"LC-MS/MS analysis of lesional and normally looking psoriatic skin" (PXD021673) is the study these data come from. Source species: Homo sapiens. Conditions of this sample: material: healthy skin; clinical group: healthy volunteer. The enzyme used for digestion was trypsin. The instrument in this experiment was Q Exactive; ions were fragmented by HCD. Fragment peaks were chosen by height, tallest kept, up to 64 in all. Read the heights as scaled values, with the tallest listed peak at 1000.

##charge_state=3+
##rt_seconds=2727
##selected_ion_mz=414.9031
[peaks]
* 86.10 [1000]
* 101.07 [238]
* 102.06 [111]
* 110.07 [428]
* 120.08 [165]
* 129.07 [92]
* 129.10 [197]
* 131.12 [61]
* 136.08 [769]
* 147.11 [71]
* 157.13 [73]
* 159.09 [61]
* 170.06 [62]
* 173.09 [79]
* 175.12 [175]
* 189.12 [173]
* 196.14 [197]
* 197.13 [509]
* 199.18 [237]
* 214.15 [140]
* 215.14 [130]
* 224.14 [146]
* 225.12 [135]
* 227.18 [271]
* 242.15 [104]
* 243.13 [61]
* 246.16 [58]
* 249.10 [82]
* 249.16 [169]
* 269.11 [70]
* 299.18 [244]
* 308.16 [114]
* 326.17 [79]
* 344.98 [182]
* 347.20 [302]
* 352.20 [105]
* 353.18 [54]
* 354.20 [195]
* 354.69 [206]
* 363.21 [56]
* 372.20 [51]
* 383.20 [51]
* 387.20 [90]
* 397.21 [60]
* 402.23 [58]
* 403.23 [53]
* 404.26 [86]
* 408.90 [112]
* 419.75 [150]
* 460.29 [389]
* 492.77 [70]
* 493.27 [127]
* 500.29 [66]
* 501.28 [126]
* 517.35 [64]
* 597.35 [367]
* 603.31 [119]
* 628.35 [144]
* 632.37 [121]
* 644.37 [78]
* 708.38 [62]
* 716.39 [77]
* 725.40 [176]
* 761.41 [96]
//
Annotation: 175.12 = y1, 246.16 = y2, 347.20 = y3, 460.29 = y4, 597.35 = y5, 299.18 = y5(2+), 725.40 = y6, 363.21 = y6(2+), 419.75 = y7(2+), 501.28 = y8(2+), 242.15 = b2, 708.38 = y6-NH3, 354.20 = y6-H2O(2+), 354.69 = y6-NH3(2+), 224.14 = b2-H2O, 225.12 = b2-NH3, 387.20 = b3-H2O, 500.29 = b4-H2O, 628.35 = b5-H2O, 383.20 = b6-H2O(2+), 101.07 = a1, 214.15 = a2, 408.90 = prec-H2O(3+), 173.09 = int. TA, 197.13 = int. LT-H2O, 215.14 = int. LT, 352.20 = int. HLT, 86.10 = Imm-L/I, 110.07 = Imm-H, 136.08 = Imm-Y
Likeliest peptide: QLYLQHLTAR (confident, 99%)
Molecular formula: C56H91N17O15; Calculated monoisotopic mass: 1241.6881 Da; Error: -0.5 ppm; Share of listed intensity explained: 65%; Cleavages seen: 8 of 9; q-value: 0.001; Taxon: Homo sapiens; Measured neutral mass: 1241.687 Da; Residues whose order the peaks leave open: Q1-L2